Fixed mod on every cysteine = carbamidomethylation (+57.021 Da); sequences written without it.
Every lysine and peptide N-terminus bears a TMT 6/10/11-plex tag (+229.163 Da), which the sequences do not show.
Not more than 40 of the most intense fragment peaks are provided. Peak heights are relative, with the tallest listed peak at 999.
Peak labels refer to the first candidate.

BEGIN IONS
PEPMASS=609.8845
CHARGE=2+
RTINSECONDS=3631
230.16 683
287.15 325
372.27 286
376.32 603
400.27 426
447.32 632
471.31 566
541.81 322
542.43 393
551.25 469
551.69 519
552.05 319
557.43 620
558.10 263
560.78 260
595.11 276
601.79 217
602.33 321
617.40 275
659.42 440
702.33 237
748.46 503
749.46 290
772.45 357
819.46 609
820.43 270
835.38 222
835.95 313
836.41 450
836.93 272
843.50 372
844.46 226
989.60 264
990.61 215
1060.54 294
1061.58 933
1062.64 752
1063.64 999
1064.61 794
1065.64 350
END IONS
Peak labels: y1 = 376.32, y2 = 447.32, y4 = 617.40, y5 = 748.46, y6 = 819.46, b1 = 287.15, b2 = 400.27, b3 = 471.31, b4 = 602.33, b5 = 659.42, b6 = 772.45, b7 = 843.50, y3-H2O = 542.43, a2 = 372.27, y5 13C = 749.46, y6 13C = 820.43, b7 13C = 844.46
Putative peptide: GLAMGIAK
How sure: high, 99%
PTMs: only the fixed ones; Theoretical neutral mass: 1217.7572 Da; Backbone bonds with an ion: 7 of 7; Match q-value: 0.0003; Protein's organism: Bos taurus

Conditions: Organisms in this study: Homo sapiens and Bos taurus. Recorded for this sample: material: eye lens; extract: tryptic peptides, high-pH reversed-phase fraction; fraction: 4. Enzyme used for proteolysis: trypsin. Fragmentation by CID; spectra measured on Orbitrap Fusion Lumos. MS2 resolution: low (0.5 m/z tolerance).